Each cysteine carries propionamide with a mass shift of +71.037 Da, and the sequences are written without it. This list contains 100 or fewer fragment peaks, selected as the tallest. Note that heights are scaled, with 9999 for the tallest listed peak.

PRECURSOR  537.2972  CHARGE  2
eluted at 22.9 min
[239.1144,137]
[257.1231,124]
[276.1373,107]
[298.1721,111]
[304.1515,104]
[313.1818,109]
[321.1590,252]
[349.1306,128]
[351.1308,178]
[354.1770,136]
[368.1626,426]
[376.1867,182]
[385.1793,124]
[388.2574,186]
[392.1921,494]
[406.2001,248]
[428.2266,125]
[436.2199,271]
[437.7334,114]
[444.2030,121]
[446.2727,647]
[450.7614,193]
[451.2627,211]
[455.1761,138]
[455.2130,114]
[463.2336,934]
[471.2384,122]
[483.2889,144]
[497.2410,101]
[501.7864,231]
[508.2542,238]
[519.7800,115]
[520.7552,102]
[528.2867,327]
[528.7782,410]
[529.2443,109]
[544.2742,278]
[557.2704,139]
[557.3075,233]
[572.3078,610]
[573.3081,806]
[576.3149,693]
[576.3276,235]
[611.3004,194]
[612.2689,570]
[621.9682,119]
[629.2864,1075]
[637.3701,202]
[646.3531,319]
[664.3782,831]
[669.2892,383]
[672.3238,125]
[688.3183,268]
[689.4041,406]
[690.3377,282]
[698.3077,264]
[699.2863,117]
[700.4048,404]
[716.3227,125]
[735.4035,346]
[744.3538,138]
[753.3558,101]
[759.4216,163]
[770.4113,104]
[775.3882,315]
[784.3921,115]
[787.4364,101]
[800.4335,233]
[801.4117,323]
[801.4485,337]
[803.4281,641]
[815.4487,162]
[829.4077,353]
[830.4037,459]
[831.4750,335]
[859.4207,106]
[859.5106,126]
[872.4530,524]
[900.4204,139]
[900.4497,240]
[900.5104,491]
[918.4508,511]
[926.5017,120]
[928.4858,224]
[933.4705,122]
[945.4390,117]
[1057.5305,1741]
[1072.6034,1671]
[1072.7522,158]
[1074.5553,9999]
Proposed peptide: QQQLLAACK
Confidence: 0.99
Formula: C45H80N14O14S
Monoisotopic mass: 1072.5699 Da
Precursor mass error: +9.2 ppm
Intensity explained: 16%
From protein: Arf-GAP with GTPase, ANK repeat and PH domain-containing protein 2 (AGAP2, Q99490)
Protein positions: 572-580
Species: Homo sapiens
Observed mass: 1072.580 Da
Assigned peaks:
239.1144,b2-H2O
257.1231,b2
321.1590,y2
368.1626,b3-NH3
385.1793,b3
392.1921,y3
463.2336,y4
528.2867,precursor-H2O²⁺
528.7782,precursor-NH3²⁺
576.3149,y5
664.3782,b6-H2O
689.4041,y6
735.4035,b7-H2O
800.4335,y7-NH3
928.4858,y8-NH3

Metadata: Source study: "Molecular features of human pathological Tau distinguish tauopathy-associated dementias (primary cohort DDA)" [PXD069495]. The sample comes from Homo sapiens. Conditions of this sample: material: cerebral cortex; clinical group: chronic traumatic encephalopathy; extract: sarkosyl-insoluble fraction. The digest was prepared with trypsin. Instrument for these spectra: timsTOF Pro.